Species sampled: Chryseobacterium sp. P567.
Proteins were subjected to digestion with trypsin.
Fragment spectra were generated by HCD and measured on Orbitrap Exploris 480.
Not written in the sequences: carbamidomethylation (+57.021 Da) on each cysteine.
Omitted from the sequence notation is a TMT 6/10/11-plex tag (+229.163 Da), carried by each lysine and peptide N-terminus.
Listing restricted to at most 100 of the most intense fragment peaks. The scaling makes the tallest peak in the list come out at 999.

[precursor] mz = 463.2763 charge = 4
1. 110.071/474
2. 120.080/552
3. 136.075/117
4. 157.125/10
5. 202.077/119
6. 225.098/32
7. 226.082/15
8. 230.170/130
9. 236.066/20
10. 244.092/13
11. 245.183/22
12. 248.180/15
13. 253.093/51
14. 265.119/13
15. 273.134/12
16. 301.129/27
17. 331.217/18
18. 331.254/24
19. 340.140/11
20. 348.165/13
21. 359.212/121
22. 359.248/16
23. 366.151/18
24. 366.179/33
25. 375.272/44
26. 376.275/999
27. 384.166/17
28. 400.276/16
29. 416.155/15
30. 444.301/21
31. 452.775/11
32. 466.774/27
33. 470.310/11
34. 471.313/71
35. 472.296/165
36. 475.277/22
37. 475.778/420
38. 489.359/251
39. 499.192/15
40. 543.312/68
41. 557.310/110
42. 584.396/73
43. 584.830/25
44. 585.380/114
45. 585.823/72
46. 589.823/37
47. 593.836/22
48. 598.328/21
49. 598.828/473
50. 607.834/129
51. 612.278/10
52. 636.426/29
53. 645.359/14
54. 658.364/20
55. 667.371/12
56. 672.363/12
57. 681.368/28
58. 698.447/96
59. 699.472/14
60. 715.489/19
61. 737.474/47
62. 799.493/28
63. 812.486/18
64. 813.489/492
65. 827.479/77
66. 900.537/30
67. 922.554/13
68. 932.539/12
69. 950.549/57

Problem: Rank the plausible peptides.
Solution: ELLLDHYTFLK
Assignment confidence: 99%

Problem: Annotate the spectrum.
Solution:
- 376.28: y1
- 120.08: F immonium
- 813.49: b5
- 110.07: H immonium
- 598.83: b8-H2O 2+
- 475.78: b6 2+
- 489.36: y2
- 472.30: b2
- 230.17: tag ion
- 607.83: b8 2+
- 359.21: b1
- 136.08: Y immonium
- 585.38: b3
- 557.31: b7 2+
- 950.55: b6
- 253.09: internal DH
- 737.47: y4
- 366.18: internal LDH
- 225.10: internal DH-CO
- 900.54: y5
- 636.43: y3
- 681.37: b9 2+
- 466.77: b6-H2O 2+
- 301.13: internal HY
- 245.18: y2 2+
- 444.30: a2
- 331.22: a1
- 359.25: y1-NH3
- 416.16: internal DHY
- 922.55: a6
- 265.12: internal YT
- 932.54: b6-H2O
- 672.36: b9-H2O 2+
- 273.13: internal HY-CO

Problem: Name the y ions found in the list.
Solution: y1, y2, y3, y4 and y5.

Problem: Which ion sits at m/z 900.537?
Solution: That's y5 at m/z 900.537, in other words the last 5 residues (YTFLK), charge 1+.